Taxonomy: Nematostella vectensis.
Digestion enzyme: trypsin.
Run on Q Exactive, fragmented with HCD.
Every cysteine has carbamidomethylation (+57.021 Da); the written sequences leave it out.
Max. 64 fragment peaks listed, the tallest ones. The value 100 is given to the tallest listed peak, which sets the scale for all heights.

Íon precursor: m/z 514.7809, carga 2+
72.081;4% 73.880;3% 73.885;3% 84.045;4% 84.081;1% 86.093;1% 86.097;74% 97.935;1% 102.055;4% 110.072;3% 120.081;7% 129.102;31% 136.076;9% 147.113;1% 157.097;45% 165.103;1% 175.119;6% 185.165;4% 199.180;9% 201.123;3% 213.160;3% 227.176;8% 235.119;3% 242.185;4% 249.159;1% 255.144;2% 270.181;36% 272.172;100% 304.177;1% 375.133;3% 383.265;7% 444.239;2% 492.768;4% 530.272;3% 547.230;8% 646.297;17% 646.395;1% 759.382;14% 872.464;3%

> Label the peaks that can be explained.
72.08  immonium V
86.10  immonium L/I
129.10  a1
157.10  b1
175.12  y1
185.17  int(IV-CO)
199.18  int(LI-CO)
213.16  int(IV)
227.18  int(LI)
242.19  a2
255.14  y2-NH3
270.18  b2
272.17  y2
375.13  int(VCD)
383.27  b3
547.23  y4
646.30  y5
759.38  y6
872.46  y7

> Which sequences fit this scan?
1) [Carbamyl]-LLIVCDPR (90%)

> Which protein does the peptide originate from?
Small ribosomal subunit protein uS2 (v1g198553, A7RKS5), residues 121 to 128.

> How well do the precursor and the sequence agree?
We calculate m/z 514.7815, so the error is -1.2 ppm.